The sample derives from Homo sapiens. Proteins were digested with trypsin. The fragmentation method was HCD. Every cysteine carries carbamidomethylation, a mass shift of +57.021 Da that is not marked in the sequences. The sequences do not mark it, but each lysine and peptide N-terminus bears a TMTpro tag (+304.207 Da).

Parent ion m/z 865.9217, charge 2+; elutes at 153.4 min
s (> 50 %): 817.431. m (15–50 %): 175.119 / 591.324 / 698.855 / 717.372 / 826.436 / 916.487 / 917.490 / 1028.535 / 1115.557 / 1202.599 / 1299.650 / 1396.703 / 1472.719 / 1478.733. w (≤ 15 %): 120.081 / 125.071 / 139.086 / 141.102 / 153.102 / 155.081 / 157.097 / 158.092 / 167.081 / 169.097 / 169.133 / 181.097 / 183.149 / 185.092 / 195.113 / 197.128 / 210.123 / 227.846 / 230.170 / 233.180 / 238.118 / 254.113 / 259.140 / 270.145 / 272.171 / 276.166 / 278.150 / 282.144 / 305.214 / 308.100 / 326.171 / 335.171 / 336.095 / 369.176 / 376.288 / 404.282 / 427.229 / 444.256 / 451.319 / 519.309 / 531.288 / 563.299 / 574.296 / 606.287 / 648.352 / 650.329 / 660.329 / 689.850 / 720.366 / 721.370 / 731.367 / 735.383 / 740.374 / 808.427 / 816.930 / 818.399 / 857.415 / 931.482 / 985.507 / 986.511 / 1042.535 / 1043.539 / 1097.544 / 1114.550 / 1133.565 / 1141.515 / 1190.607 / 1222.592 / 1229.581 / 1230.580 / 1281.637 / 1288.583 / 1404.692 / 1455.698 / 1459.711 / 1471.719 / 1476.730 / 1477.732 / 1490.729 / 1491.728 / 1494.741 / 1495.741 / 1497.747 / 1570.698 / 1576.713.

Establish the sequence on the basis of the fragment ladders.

Precursor (2+) at m/z 865.9217: neutral mass 1729.829 Da.

y series, read from the C-terminus, starting from water plus a proton (19.018):
y1 175.119: +156.101 = R
y2 276.166: +101.047 = T
y4 444.256: +168.090 = a gap, perhaps A + P
y5 591.324: +147.068 = F
y6 720.366: +129.042 = E
y8 916.487: +196.121 = a gap, perhaps P + V
From the final y ion to the full peptide (MH+): 814.35 = residues not identified by this step

b series, reading in from the N-terminus, initial value a proton (1.007):
b1 404.282: +403.275 = V with the terminal +304.21
b2 519.309: +115.027 = D
b3 648.352: +129.043 = E

b 648.352 plus y 916.487 differs from the neutral mass plus two protons by 167.00 = S(+79.97)

Together the steps give VDES(ph){196.121}EF{168.090}TR, with each open stretch written as its mass.

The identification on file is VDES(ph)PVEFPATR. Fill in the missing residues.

PV weighs 196.121, for the gap of 196.121.
PA weighs 168.090, for the gap of 168.090.
Whole peptide: calculated 1729.825 Da, measured 1729.829.

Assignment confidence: high, 99%
Ions assigned:
mz,ion
120.081,immonium F
158.092,y1-NH3
175.119,y1
259.140,y2-NH3
270.145,internal PAT
276.166,y2
305.214,whole tag
326.171,internal PVE
376.288,a1
404.282,b1
427.229,y4-NH3
444.256,y4
519.309,b2
574.296,y5-NH3
591.324,y5
648.352,b3
717.372,b4-H3PO4
720.366,y6
816.930,precursor-H3PO4^2+
916.487,y8
985.507,y9-H3PO4
1042.535,b7-H3PO4
1043.539,b7-H3PO4 iso1
1114.550,y10-H3PO4
1229.581,y11-H3PO4